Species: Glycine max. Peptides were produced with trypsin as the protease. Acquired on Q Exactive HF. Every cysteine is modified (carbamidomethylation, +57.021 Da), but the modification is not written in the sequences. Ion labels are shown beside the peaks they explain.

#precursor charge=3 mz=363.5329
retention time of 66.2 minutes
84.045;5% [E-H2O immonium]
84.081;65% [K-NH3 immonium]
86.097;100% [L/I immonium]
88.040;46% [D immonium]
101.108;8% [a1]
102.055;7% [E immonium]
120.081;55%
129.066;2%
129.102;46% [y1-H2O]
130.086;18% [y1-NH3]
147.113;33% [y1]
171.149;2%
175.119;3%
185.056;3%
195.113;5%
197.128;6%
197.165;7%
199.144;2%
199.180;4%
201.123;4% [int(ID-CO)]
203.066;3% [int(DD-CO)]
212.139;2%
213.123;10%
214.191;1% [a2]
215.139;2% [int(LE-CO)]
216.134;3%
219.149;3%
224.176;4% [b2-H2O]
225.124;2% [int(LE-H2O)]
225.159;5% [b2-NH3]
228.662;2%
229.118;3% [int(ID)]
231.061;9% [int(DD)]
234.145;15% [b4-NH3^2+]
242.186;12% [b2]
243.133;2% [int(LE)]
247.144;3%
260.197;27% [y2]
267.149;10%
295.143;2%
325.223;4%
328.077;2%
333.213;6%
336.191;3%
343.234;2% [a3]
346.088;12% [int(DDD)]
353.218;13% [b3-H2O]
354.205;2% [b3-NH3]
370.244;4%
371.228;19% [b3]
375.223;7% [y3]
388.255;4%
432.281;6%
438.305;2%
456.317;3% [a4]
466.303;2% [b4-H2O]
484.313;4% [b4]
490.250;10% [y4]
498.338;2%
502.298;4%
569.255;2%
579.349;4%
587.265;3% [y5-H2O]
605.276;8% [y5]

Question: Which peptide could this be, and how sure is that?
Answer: KLEIDDDLK
Confidence: very high
Alternatives: none close

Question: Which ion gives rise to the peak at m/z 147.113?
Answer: Ion: y1. m/z: 147.113. Corresponds to the last residue (K), charge 1+.